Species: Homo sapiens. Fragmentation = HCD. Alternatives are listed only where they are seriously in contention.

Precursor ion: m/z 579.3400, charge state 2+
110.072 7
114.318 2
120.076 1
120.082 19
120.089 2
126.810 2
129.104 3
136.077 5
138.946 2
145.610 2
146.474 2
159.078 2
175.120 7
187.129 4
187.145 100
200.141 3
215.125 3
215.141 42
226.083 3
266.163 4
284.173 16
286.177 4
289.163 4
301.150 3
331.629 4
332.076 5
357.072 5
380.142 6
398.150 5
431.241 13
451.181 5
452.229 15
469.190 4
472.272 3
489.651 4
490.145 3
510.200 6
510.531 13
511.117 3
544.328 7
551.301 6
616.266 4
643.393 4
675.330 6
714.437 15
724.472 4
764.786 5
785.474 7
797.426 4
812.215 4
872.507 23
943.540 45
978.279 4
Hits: {"TLASAAVLFHK": 0.99}
Calculated monoisotopic mass: 1156.6604 Da
Bond coverage: 8 of 10
Protein match: Phenazine biosynthesis-like domain-containing protein (PBLD, P30039)
Location: 83-93
Assigned peaks: 187.145: a2+, 943.540: y9+, 215.141: b2+, 872.507: y8+, 120.082: imm F, 284.173: y2+, 714.437: y6+, 431.241: y3+, 785.474: y7+, 110.072: imm H, 544.328: y4+, 266.163: y2-H2O+, 286.177: b3+, 643.393: y5+, 301.150: ASAA internal, 472.272: y9++, 129.104: y1-H2O+, 159.078: AS internal